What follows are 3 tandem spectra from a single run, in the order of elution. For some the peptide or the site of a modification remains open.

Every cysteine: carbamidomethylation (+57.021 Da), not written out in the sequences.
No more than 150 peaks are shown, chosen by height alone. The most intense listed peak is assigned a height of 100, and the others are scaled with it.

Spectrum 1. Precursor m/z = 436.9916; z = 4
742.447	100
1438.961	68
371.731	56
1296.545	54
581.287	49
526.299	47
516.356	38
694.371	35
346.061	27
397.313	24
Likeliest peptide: LLMHAQPPDPELQKK
Confidence: weak
Assignments: 742.447 = y6; 371.731 = y6^2; 526.299 = y9^2; 516.356 = y4

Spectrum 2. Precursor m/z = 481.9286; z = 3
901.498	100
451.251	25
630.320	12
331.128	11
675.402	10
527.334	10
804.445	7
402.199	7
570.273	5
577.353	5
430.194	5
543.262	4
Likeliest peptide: IASGDVPETIEGKK
Confidence: strong
Precursor mass error: +1.6 ppm
Backbone bonds with an ion: 4 of 13
Assignments: 901.498 = y8; 451.251 = y8^2; 630.320 = y12^2; 675.402 = y6; 804.445 = y7; 570.273 = int. PETIE

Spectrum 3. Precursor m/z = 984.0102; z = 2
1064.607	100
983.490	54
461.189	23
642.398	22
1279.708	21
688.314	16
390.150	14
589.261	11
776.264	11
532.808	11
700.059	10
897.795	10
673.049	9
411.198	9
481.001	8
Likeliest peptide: [Gln->pyro-Glu]-QMFAQVTNPPIDPIREK
Confidence: strong
Precursor mass error: +3.9 ppm
Backbone bonds with an ion: 5 of 16
Assignments: 1064.607 = y9; 461.189 = b4; 642.398 = y5; 1279.708 = y11; 688.314 = b6; 390.150 = b3; 532.808 = y9^2

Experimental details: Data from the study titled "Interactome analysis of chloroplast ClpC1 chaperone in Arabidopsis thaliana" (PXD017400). organism=Arabidopsis thaliana. Experimental condition: material: rosette leaf, StrepTactin affinity eluate. Cleavage enzyme: trypsin. Note that the instrument was Q Exactive.